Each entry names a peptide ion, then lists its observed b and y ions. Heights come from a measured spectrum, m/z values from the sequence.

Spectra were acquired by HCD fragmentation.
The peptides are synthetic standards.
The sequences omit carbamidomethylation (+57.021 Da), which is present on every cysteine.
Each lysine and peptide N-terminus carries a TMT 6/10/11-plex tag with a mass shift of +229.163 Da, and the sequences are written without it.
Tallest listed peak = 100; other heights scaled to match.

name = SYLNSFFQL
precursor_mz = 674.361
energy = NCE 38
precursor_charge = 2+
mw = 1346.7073
ProductMz, Abundance, label
132.102, 6, y1
260.160, 11, y2
317.202, 11, b1
407.229, 2, y3
480.266, 35, b2
593.350, 45, b3
707.393, 62, b4
794.425, 100, b5
941.493, 51, b6
1088.561, 10, b7
$$$$

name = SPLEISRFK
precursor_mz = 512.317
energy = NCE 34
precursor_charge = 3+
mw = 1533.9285
ProductMz, Abundance, label
262.176, 3, y2^2+
317.202, 29, b1
340.226, 2, y3^2+
376.276, 30, y1
383.742, 4, y4^2+
440.284, 100, y5^2+
504.806, 2, y6^2+
506.803, 35, b7^2+
523.344, 53, y2
527.339, 22, b3
561.348, 2, y7^2+
580.337, 7, b8^2+
609.874, 62, y8^2+
656.382, 82, b4
769.466, 11, b5
856.498, 3, b6
$$$$

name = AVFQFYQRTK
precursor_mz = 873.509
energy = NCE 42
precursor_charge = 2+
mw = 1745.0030
ProductMz, Abundance, label
301.207, 100, b1
376.276, 26, y1
400.276, 54, b2
477.323, 20, y2
547.344, 29, b3
600.340, 1, y7^2+
633.424, 4, y3
635.351, 2, b8^2+
675.403, 32, b4
761.483, 3, y4
822.471, 16, b5
924.546, 5, y5
985.534, 7, b6
1071.615, 5, y6
1113.593, 4, b7
1199.673, 4, y7
1346.742, 7, y8
1445.810, 4, y9
$$$$

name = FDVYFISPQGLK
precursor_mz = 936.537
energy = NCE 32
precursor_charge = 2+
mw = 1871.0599
ProductMz, Abundance, label
376.276, 47, y1
377.239, 18, b1
489.360, 10, y2
492.266, 97, b2
546.381, 29, y3
591.334, 51, b3
674.440, 5, y4
754.397, 59, b4
771.493, 100, y5
858.525, 97, y6
901.466, 72, b5
971.609, 36, y7
1014.550, 59, b6
1101.582, 48, b7
1118.677, 33, y8
1281.740, 31, y9
1326.693, 6, b9
1380.809, 22, y10
1383.715, 6, b10
1495.836, 12, y11
1496.799, 13, b11
$$$$

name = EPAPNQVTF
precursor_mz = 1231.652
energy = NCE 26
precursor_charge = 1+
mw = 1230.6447
ProductMz, Abundance, label
359.213, 24, b1
456.266, 3, b2
494.261, 1, y4
527.303, 48, b3
624.355, 2, b4
705.357, 34, y6
738.398, 9, b5
776.394, 4, y7
866.457, 29, b6
873.446, 100, y8
965.525, 60, b7
1066.573, 33, b8
$$$$

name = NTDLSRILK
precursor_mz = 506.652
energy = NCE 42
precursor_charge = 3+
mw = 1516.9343
ProductMz, Abundance, label
245.184, 2, y2^2+
344.213, 23, b1
376.276, 80, y1
379.776, 6, y4^2+
423.292, 6, y5^2+
445.261, 19, b2
458.756, 26, b6^2+
479.834, 78, y6^2+
489.360, 71, y2
515.298, 3, b7^2+
537.348, 4, y7^2+
560.288, 100, b3
571.840, 4, b8^2+
587.871, 6, y8^2+
602.444, 27, y3
673.372, 22, b4
760.404, 8, b5
$$$$

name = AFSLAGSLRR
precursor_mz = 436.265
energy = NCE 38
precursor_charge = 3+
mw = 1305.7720
ProductMz, Abundance, label
166.114, 1, y2^2+
175.119, 63, y1
222.656, 3, y3^2+
266.172, 4, y4^2+
294.682, 7, y5^2+
301.207, 26, b1
330.201, 15, y6^2+
331.220, 2, y2
386.743, 6, y7^2+
430.259, 19, y8^2+
444.304, 2, y3
448.276, 46, b2
503.793, 15, y9^2+
531.336, 3, y4
535.308, 100, b3
566.837, 8, b9^2+
588.358, 12, y5
648.392, 23, b4
659.395, 12, y6
719.429, 4, b5
772.479, 2, y7
776.450, 2, b6
859.511, 2, y8
863.482, 2, b7
$$$$

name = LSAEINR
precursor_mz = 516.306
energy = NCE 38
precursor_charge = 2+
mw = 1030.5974
ProductMz, Abundance, label
175.119, 83, y1
289.162, 7, y2
343.254, 26, b1
402.246, 36, y3
430.286, 14, b2
501.323, 31, b3
531.289, 4, y4
630.366, 100, b4
689.358, 33, y6
743.450, 23, b5
857.493, 17, b6
$$$$

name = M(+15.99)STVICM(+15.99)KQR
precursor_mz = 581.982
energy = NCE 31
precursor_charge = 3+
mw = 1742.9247
ProductMz, Abundance, label
175.119, 100, y1
303.178, 10, y2
330.721, 15, y3^2+
377.206, 25, b1
404.239, 10, y4^2+
484.254, 10, y5^2+
540.796, 10, y6^2+
565.285, 20, b3
590.331, 35, y7^2+
640.854, 95, y8^2+
664.354, 75, b4
684.370, 85, y9^2+
777.438, 40, b5
785.414, 30, b9^2+
937.468, 10, b6
967.501, 10, y5
$$$$

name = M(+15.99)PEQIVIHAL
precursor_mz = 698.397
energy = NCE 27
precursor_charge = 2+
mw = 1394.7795
ProductMz, Abundance, label
340.198, 53, y3
377.206, 10, b1
453.282, 15, y4
552.350, 4, y5
597.331, 100, b8^2+
603.301, 3, b3
632.850, 95, b9^2+
731.360, 5, b4
844.444, 15, b5
943.512, 29, b6
1019.588, 4, y9
1056.596, 51, b7
$$$$

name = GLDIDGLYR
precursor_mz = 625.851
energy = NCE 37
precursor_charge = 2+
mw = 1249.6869
ProductMz, Abundance, label
175.119, 37, y1
287.192, 9, b1
338.182, 4, y2
400.276, 7, b2
451.266, 2, y3
508.288, 100, y4
515.303, 53, b3
623.315, 4, y5
628.387, 9, b4
736.399, 31, y6
743.414, 48, b5
800.435, 39, b6
851.426, 5, y7
913.519, 19, b7
964.510, 3, y8
1076.583, 8, b8
$$$$